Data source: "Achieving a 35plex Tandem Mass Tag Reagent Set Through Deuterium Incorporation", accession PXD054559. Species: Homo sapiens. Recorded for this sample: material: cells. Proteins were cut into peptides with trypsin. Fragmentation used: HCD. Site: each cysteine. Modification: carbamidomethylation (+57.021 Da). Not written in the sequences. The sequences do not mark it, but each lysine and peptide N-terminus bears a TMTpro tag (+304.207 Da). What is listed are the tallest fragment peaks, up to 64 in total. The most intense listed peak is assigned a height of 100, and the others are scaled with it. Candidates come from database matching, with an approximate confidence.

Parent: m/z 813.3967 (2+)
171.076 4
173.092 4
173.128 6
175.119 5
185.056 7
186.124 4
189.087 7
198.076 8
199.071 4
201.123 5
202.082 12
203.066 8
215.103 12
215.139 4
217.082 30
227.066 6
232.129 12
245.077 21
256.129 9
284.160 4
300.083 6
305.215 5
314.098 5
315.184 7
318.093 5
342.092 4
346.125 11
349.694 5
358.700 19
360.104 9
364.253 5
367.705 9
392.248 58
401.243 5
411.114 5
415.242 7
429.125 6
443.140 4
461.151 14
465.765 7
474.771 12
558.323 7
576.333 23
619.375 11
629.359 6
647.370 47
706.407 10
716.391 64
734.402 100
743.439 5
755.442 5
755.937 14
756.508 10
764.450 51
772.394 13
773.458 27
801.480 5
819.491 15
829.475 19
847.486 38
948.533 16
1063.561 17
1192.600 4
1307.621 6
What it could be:
1. SPSASITDEDSNV: near certain, 99%
Modified residues: only the fixed ones; Formula: C60[13C]7H109N15[15N]2O29; Theoretical neutral mass: 1624.7753 Da; Explained intensity: 71%; Cleavages seen: 10 of 12; Source protein: Liprin-beta-1 (PPFIBP1, Q86W92); Residues the ladder does not order: P2-S3, N12-V13
Fragment matches: 734.40: b5, 716.39: b5-H2O, 392.25: b1, 647.37: b4, 847.49: b6, 217.08: internal TD, 576.33: b3, 245.08: internal DE, 829.48: b6-H2O, 1063.56: b8, 948.53: b7, 819.49: a6, 461.15: internal TDED, 202.08: internal SN, 232.13: y2, 215.10: y2-NH3, 619.38: a4, 346.13: internal TDE, 706.41: a5, 256.13: internal PSA, 360.10: internal DED, 203.07: internal DS, 185.06: internal DS-H2O, 189.09: internal TD-CO, 558.32: b3-H2O, 173.13: internal SI-CO, 1307.62: b10, 227.07: internal DE-H2O, 629.36: b4-H2O, 364.25: a1, 305.22: intact tag, 201.12: internal SI, 1192.60: b9, 199.07: internal TD-H2O, 342.09: internal DED-H2O, 215.14: internal IT